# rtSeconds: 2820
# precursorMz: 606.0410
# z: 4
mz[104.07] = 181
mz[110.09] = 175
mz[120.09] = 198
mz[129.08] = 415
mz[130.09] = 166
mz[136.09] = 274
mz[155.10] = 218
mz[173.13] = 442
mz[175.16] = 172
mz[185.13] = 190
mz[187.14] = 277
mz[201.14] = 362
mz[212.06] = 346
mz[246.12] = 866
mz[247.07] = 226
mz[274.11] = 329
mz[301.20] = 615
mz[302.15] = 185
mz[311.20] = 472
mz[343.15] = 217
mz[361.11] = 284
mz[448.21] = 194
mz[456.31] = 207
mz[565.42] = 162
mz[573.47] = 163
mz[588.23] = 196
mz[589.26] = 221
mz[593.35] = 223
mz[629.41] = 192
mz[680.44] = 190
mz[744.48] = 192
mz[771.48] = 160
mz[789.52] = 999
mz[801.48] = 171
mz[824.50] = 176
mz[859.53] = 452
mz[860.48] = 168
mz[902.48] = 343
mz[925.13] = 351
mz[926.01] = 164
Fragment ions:
y3: 301.20
y4: 448.21
y7: 801.48
y11 2+: 629.41
y13 2+: 744.48
y15 2+: 859.53
y16 2+: 925.13
b2: 274.11
b3: 361.11
y1-H2O: 129.08
y2-NH3: 187.14
b3-H2O: 343.15
a2: 246.12
b5 or y15 3+: 573.47
immonium M: 104.07
immonium H: 110.09
immonium F: 120.09
Peptide: C(+57.02)LSLVMDDETEAKKESHFPGK (0.90)
Mods: carbamidomethylation on C1
Theoretical neutral mass: 2420.1352 Da
Error: -0.1 ppm
Intensity explained: 46%
Bond coverage: 9 of 20
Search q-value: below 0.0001
Species: Mus musculus
Measured neutral mass: 2420.135 Da
Order not shown by the fragments: C1-L2, L4-V5, E9-T10, E11-K14, E15-H17, P19-K21

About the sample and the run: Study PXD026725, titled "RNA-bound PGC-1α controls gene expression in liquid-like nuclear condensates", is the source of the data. The sample material stems from Mus musculus. Protease: trypsin. MS2 resolution: low (0.5 m/z tolerance).